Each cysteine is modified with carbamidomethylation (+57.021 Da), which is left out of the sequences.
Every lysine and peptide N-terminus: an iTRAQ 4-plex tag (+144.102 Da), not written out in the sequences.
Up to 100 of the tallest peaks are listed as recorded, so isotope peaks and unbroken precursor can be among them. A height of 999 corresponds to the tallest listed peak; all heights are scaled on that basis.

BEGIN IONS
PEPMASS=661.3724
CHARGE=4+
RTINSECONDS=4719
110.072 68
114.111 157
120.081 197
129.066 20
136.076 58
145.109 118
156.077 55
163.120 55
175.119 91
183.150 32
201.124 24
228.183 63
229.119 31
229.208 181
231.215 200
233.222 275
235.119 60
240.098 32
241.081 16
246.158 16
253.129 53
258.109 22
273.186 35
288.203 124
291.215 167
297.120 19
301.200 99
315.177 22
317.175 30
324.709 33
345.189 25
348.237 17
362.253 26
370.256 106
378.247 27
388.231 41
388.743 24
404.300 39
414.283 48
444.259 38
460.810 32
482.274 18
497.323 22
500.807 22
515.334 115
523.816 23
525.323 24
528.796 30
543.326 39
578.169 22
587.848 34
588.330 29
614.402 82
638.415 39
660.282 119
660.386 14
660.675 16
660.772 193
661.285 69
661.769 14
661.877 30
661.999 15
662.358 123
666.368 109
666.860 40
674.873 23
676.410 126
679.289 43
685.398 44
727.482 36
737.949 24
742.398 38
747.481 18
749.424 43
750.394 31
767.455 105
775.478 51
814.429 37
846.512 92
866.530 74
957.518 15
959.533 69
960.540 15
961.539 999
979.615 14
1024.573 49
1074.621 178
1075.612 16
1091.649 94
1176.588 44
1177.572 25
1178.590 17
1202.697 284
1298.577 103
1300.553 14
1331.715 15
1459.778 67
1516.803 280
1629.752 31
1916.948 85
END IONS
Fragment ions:
156.077 y1
253.129 y2
525.323 y3
638.415 y4
767.455 y5
866.530 y6
979.615 y7
273.186 b2^2
676.410 b3
775.478 b4
846.512 b5
961.539 b6
1074.621 b7
1202.697 b8
1331.715 b9
666.368 b9^2
1459.778 b10
1516.803 b11
235.119 y2-18
750.394 b11-17^2
747.481 a4
201.124 int DL-28
229.119 int DL
240.098 int QE-18
258.109 int QE
370.256 int KP
497.323 int EIK-18
515.334 int EIK
614.402 int VEIK
110.072 imm. H
120.081 imm. F
145.109 cleaved tag
114.111 tag reporter
Putative peptide: KQMVADLQEQGFLVEIKPH
Est. probability: 0.99
Mods: only the fixed ones
Share of listed intensity explained: 51%
Bond coverage: 17 of 18
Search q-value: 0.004
Termini: one end was not made by the enzyme
Order not shown by the fragments: K1-Q2

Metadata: Taxonomy: Neisseria gonorrhoeae. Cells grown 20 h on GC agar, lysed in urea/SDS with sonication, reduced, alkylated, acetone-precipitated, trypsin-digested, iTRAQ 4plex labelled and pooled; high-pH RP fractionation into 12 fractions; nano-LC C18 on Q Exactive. enzyme=trypsin. The mass spectrometer was Q Exactive.